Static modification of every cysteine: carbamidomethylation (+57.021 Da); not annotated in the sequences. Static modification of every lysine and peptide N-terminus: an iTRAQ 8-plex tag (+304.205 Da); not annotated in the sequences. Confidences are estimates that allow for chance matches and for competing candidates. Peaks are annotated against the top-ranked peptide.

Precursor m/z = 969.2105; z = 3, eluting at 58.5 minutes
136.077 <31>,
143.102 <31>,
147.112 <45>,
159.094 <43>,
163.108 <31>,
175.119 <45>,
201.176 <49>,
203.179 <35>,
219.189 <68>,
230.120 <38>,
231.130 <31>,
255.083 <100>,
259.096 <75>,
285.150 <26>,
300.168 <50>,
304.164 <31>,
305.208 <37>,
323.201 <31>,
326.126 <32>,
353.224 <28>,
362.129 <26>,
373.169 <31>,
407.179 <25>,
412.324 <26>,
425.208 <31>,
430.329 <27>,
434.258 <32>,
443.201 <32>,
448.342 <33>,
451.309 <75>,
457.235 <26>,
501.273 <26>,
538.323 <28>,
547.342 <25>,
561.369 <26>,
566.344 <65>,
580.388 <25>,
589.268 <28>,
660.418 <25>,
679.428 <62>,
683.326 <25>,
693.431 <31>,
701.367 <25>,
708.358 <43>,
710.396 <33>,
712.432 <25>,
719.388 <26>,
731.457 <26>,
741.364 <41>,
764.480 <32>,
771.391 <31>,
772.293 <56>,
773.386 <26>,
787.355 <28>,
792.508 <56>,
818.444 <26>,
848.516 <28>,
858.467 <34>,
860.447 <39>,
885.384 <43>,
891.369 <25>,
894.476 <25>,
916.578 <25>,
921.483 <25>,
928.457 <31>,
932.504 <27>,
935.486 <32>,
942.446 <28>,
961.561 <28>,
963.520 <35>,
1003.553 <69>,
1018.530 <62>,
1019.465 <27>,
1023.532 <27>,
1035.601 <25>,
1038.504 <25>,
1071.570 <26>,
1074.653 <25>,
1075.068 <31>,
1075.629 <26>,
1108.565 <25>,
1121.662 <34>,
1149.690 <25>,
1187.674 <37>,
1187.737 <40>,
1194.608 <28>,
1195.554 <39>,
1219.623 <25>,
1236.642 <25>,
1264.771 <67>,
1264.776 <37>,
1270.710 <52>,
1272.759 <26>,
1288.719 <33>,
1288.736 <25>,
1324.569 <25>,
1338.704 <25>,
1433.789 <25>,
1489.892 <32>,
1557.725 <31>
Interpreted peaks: {"imm. Y": 136.08, "intact tag": 305.21, "b1": 434.26, "y1": 451.31, "b2": 547.34, "y2": 566.34, "b3": 660.42, "y3": 679.43, "b4": 731.46, "y4": 792.51, "p-NH3^3": 963.52, "b7": 1003.55, "y7": 1121.66, "b9": 1187.67, "b10-H2O": 1270.71, "b10": 1288.74}
Candidates, best first:
#1 ELIASNAALTFGEYSEILLDK 0.99
Mods: only the fixed ones
Precursor mass error: +5.2 ppm
Matched intensity: 20%
Bond coverage: 12 of 20
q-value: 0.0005
Source protein: Fe2OG dioxygenase domain-containing protein (Ahy_B03g067461, A0A445A6Z1)
Organism: Arachis hypogaea
Observed mass: 2904.610 Da

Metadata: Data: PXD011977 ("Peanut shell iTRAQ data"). Sample origin: Arachis hypogaea. The sample: run type: fraction series; material: shell; extract: high-pH reversed-phase peptide fraction; itraq channels: mixed treatment conditions. Enzymatic digestion was performed using trypsin. Recorded on TripleTOF 5600.